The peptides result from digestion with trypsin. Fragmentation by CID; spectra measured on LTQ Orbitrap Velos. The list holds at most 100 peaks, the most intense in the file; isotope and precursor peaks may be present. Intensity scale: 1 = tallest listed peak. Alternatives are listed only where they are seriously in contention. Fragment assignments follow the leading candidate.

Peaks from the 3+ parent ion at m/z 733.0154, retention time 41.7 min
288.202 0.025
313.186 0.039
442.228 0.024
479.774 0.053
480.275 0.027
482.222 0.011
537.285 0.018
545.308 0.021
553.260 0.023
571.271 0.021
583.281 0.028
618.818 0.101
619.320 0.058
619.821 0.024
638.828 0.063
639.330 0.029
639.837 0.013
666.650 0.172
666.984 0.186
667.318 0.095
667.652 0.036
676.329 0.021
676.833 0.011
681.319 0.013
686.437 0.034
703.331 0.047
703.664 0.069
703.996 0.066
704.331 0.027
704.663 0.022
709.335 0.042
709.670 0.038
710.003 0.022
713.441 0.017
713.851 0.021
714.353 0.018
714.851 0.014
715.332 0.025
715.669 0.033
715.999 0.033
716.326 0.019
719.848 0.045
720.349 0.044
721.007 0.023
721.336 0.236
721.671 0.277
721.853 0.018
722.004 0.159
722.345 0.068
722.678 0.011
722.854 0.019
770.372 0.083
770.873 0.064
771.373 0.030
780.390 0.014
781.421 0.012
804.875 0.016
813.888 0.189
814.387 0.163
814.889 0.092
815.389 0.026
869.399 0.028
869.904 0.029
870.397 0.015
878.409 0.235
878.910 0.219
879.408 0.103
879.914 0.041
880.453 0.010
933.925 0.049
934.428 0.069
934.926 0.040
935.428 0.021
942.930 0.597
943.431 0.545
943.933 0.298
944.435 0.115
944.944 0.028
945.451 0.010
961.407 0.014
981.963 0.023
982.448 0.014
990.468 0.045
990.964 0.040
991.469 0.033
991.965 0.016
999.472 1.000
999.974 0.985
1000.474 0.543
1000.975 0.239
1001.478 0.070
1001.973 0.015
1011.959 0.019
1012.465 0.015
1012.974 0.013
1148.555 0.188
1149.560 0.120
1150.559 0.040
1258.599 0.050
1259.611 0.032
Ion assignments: 545.308 [y4] | 479.774 [y7^2] | 537.285 [y8^2] | 618.818 [y9^2] | 676.329 [y10^2] | 719.848 [y11^2] | 770.372 [y12^2] | 813.888 [y13^2] | 878.409 [y14^2] | 942.930 [y15^2] | 999.472 [y16^2] | 666.650 [y16^3] | 709.335 [y17^3] | 313.186 [b3] | 442.228 [b4] | 571.271 [b5] | 961.407 [b9] | 1011.959 [b17^2] | 804.875 [y13-H2O^2] | 869.399 [y14-H2O^2] | 933.925 [y15-H2O^2] | 990.468 [y16-H2O^2] | 553.260 [b5-H2O] | 480.275 [y7^2 isotope] | 619.320 [y9^2 isotope] | 619.821 [y9^2 2nd isotope] | 666.984 [y16^3 isotope] | 667.318 [y16^3 2nd isotope] | 667.652 [y16^3 3rd isotope] | 676.833 [y10^2 isotope] | 709.670 [y17^3 isotope] | 710.003 [y17^3 2nd isotope] | 720.349 [y11^2 isotope] | 770.873 [y12^2 isotope] | 771.373 [y12^2 2nd isotope] | 814.387 [y13^2 isotope] | 814.889 [y13^2 2nd isotope] | 815.389 [y13^2 3rd isotope] | 869.904 [y14-H2O^2 isotope] | 878.910 [y14^2 isotope] | 879.408 [y14^2 2nd isotope] | 879.914 [y14^2 3rd isotope] | 934.428 [y15-H2O^2 isotope] | 934.926 [y15-H2O^2 2nd isotope] | 935.428 [y15-H2O^2 3rd isotope] | 943.431 [y15^2 isotope] | 943.933 [y15^2 2nd isotope] | 944.435 [y15^2 3rd isotope] | 990.964 [y16-H2O^2 isotope] | 991.469 [y16-H2O^2 2nd isotope] | 991.965 [y16-H2O^2 3rd isotope] | 999.974 [y16^2 isotope] | 1000.474 [y16^2 2nd isotope] | 1000.975 [y16^2 3rd isotope] | 1012.465 [b17^2 isotope] | 1012.974 [b17^2 2nd isotope]
Call: AQIEESTSDYDREKLQER, near certain, 99%
Elemental formula: C90H145N27O37
Precursor mass error: -2.3 ppm
Cleavages seen: 13 of 17
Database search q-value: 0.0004
Precursor neutral mass: 2196.024 Da
Stretches of unproven order: R12-K14, L15-E17